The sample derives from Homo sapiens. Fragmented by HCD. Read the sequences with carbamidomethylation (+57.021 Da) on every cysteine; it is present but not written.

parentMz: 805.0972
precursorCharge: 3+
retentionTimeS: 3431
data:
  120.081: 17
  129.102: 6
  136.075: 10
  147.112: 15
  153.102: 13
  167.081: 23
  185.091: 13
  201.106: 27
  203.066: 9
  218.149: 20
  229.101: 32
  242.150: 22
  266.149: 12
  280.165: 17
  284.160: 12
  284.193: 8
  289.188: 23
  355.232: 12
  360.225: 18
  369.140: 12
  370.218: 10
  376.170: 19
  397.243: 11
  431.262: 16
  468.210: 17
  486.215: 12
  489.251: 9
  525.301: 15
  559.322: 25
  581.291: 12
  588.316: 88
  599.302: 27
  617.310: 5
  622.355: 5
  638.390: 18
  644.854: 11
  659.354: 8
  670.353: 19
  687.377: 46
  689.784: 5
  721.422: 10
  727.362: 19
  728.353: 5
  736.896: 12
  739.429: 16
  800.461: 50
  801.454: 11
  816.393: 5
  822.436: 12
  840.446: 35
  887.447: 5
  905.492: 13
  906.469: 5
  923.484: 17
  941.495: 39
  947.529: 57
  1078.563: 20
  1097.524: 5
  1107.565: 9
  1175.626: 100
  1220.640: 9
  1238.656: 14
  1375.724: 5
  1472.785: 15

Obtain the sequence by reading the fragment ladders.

The precursor is at m/z 805.0972, its charge is 3+, and its neutral mass is 2412.270 Da.

The y ladder begins at 19.018 (water plus a proton) and is read from the C-terminus:
y1 147.112: +128.094 = K
y2 218.149: +71.037 = A
y3 289.188: +71.039 = A
y4 360.225: +71.037 = A
y5 431.262: +71.037 = A
y6 559.322: +128.060 = Q
y7 687.377: +128.055 = Q
y8 800.461: +113.084 = L/I
y9 947.529: +147.068 = F
y10 1078.563: +131.034 = M
y11 1175.626: +97.063 = P
y13 1375.724: +200.098 = possibly A + E, or L/I + S, or T + V
y14 1472.785: +97.061 = P
Remaining mass between the last y ion and MH+: 940.49 = an open gap

The b series is read from the N-terminus and starts from a proton (1.007):
b2 203.066: +202.059 = possibly A + M, or D + S
b ion 486.215: +283.149 = possibly P + W
b ion 599.302: +113.087 = L/I
b ion 727.362: +128.060 = Q
b ion 840.446: +113.084 = L/I
b ion 941.495: +101.049 = T
b ion 1238.656: +297.161 = an open gap

Together the steps give [202.059][283.149]LQLTP[200.098]PMFLQQAAAAK, with each open stretch written as its mass. I and L are not distinguished.

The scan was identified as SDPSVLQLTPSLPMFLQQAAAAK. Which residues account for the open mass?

The gap of 202.059 is SD, calculated 202.059.
The gap of 283.149 is PSV, calculated 283.153.
The gap of 200.098 is SL, calculated 200.116.
Peptide mass: 2412.272 Da (calculated).

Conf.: firm
What each peak is: [(120.08, "Imm-F"), (129.10, "y1-H2O+"), (147.11, "y1+"), (167.08, "int. PS-H2O"), (185.09, "int. PS"), (201.11, "int. PM-CO"), (203.07, "b2+"), (218.15, "y2+"), (229.10, "int. PM"), (242.15, "int. LQ"), (266.15, "int. PSV-H2O"), (280.17, "y6++"), (284.16, "int. PSV"), (289.19, "y3+"), (355.23, "int. LQL"), (360.23, "y4+"), (369.14, "b4-H2O+"), (376.17, "int. PMF"), (397.24, "int. PSVL"), (431.26, "y5+"), (468.21, "b5-H2O+"), (486.22, "b5+"), (489.25, "int. LPMF"), (525.30, "int. PSVLQ"), (559.32, "y6+"), (581.29, "b6-H2O+"), (588.32, "y11++"), (599.30, "b6+"), (617.31, "int. PMFLQ"), (638.39, "int. PSVLQL"), (644.85, "y12++"), (670.35, "y7-NH3+"), (687.38, "y7+"), (727.36, "b7+"), (736.90, "y14++"), (800.46, "y8+"), (822.44, "b8-H2O+"), (840.45, "b8+"), (923.48, "b9-H2O+"), (941.50, "b9+"), (947.53, "y9+"), (1078.56, "y10+"), (1107.57, "b11-H2O+"), (1175.63, "y11+"), (1220.64, "b12-H2O+"), (1238.66, "b12+"), (1375.72, "y13+"), (1472.79, "y14+")]